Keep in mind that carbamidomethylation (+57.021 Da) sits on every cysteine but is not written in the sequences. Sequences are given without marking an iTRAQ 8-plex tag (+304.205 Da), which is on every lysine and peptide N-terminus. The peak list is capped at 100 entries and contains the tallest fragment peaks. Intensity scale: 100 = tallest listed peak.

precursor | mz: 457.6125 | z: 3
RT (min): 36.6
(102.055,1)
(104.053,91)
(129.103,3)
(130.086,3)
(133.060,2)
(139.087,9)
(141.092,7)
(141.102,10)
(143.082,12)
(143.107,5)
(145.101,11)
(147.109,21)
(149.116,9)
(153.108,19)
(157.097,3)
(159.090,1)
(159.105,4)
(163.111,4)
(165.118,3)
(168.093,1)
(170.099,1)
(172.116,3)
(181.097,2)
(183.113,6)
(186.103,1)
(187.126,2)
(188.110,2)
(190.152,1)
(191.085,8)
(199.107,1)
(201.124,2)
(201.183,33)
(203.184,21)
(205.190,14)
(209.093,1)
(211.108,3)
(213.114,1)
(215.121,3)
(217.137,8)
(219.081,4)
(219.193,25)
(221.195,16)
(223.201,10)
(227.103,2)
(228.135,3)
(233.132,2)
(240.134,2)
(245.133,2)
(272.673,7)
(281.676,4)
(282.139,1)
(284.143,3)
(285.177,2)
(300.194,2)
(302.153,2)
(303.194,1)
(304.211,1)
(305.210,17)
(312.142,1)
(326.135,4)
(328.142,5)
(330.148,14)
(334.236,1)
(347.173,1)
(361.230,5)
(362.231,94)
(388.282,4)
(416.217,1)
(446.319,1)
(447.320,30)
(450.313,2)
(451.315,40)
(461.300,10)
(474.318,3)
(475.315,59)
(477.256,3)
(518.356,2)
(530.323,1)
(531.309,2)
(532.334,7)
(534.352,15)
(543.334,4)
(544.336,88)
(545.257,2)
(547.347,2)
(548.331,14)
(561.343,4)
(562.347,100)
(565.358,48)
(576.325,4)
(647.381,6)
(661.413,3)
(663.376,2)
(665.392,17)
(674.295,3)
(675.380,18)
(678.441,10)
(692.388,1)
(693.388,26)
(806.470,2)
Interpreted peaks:
| m/z | ion |
|---|---|
| 451.315 | y1 +K |
| 565.358 | y2 +N |
| 678.441 | y3 +L |
| 362.231 | b1 +G |
| 475.315 | b2 +I |
| 562.347 | b3 +S |
| 693.388 | b4 +M |
| 806.470 | b5 +L |
| 547.347 | y2-H2O |
| 548.331 | y2-NH3 |
| 661.413 | y3-NH3 |
| 544.336 | b3-H2O |
| 675.380 | b4-H2O |
| 334.236 | a1 |
| 447.320 | a2 |
| 534.352 | a3 |
| 665.392 | a4 |
| 183.113 | internal-IS-H2O |
| 191.085 | internal-SM-CO |
| 201.124 | internal-IS |
| 219.081 | internal-SM |
| 228.135 | internal-LN |
| 104.053 | M immonium |
| 305.210 | intact tag |
Peptide: GISMLNK - 0.99
Molecular formula: C46[13C]14H107N15[15N]2O16S
Cleavages seen: 6 of 6

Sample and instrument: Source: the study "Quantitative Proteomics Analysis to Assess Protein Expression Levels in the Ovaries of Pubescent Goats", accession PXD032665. Organism: Capra hircus. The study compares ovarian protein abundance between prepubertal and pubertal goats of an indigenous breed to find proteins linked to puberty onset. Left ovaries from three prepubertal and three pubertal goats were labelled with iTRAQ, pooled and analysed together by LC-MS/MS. Sample conditions: strain: Anhui white goat; material: ovary; itraq mix: prepubertal and pubertal ovaries. The peptides come from proteins digested with trypsin. Spectra were acquired on Q Exactive HF.